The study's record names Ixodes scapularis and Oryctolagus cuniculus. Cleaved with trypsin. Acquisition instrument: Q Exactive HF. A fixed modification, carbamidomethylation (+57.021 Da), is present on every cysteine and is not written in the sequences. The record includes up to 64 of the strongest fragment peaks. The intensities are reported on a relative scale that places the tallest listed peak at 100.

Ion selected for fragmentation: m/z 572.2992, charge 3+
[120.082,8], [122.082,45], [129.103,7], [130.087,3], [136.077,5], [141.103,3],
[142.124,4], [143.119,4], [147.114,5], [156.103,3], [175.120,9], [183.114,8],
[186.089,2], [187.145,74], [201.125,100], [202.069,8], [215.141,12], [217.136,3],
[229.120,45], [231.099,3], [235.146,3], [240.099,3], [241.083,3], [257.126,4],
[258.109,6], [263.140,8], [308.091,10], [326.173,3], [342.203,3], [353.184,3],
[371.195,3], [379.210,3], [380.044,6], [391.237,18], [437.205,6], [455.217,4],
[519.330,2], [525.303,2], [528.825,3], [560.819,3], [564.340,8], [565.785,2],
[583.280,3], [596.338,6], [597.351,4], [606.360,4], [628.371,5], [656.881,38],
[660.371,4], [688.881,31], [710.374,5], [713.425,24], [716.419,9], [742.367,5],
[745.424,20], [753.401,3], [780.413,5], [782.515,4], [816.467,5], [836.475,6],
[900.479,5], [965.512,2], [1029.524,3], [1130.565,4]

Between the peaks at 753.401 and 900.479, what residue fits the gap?
A residue mass of 147.068, that of phenylalanine (F), matches the observed gap of 147.078.

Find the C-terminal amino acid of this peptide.
K (lysine).

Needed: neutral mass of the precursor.
It is 1713.876 Da, since (m/z − 1.00728) × 3 gives that value.

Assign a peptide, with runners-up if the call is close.
* TIQELTEFM(ox)SKPFK - confident, 99%

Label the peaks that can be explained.
147.114 y1, 391.237 y3, 519.330 y4, 606.360 y5, 753.401 y6, 900.479 y7, 1130.565 y9, 565.785 y9^2, 215.141 b2, 129.103 y1-18, 130.087 y1-17, 836.475 y7-64, 965.512 y8-64, 742.367 y12-17^2, 326.173 b3-17, 455.217 b4-17, 187.145 a2, 353.184 int. IQE-18, 371.195 int. IQE, 120.082 imm. F

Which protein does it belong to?
Putative vitellogenin-1 (A0A4D5RGV6, Ixodes scapularis), residues 94 to 107.

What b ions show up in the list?
b2.